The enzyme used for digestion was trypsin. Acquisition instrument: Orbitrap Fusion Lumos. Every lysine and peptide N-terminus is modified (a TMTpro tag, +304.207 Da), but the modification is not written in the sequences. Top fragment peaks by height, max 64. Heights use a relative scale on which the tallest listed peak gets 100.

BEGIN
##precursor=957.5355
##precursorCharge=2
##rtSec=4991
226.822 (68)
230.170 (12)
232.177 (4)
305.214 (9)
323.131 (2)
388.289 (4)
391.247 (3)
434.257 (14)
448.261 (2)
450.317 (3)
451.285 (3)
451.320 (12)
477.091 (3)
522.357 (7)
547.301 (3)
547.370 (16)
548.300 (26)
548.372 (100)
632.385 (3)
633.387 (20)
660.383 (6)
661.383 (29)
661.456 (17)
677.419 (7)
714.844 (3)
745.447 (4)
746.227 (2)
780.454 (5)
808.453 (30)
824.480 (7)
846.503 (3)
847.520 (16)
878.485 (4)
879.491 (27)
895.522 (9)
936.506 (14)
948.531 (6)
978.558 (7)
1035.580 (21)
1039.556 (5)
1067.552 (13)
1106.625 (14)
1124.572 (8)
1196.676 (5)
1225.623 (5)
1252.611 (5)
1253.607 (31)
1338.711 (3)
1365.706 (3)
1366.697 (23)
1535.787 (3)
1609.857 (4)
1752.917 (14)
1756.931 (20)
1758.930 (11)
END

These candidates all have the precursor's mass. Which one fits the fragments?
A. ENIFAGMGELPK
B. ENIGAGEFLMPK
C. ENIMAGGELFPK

The answer is A, ENIFAGMGELPK.

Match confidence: 0.99
Peak assignments: 305.214: cleaved tag | 434.257: b1 | 451.320: y1 | 548.300: b2 | 548.372: y2 | 633.387: a3 | 661.383: b3 | 661.456: y3 | 780.454: a4 | 808.453: b4 | 847.520: y5 | 879.491: b5 | 936.506: b6 | 948.531: parent-H2O++ | 978.558: y6 | 1035.580: y7 | 1039.556: a7 | 1067.552: b7 | 1106.625: y8 | 1124.572: b8 | 1225.623: a9 | 1253.607: b9 | 1338.711: a10 | 1366.697: b10